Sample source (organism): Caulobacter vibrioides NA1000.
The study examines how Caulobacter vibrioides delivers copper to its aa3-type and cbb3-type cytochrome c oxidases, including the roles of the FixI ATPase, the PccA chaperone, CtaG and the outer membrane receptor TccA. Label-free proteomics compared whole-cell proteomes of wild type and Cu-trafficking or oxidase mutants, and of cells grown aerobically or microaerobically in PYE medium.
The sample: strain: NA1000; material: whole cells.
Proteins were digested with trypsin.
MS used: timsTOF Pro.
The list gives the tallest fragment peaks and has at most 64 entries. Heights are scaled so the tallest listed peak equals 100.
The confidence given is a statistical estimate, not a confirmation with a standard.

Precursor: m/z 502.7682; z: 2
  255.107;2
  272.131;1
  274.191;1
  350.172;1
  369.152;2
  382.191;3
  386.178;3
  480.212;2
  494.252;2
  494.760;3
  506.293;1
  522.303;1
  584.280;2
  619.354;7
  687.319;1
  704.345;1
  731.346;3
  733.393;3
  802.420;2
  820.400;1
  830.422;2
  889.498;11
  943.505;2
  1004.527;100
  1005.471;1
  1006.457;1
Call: DRNPTFVR
ID confidence: 0.99
Modifications: none
Elemental formula: C43H69N15O13
Theoretical neutral mass: 1003.5199 Da
Precursor mass error: +1.9 ppm
Share of listed intensity explained: 88%
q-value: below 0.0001
Identified fragments:
255.11 → b2-NH3
272.13 → b2
274.19 → y2
369.15 → b3-NH3
386.18 → b3
494.25 → prec-NH3(2+)
522.30 → y4
584.28 → b5
619.35 → y5
731.35 → b6
733.39 → y6
802.42 → a7
830.42 → b7
889.50 → y7
1004.53 → prec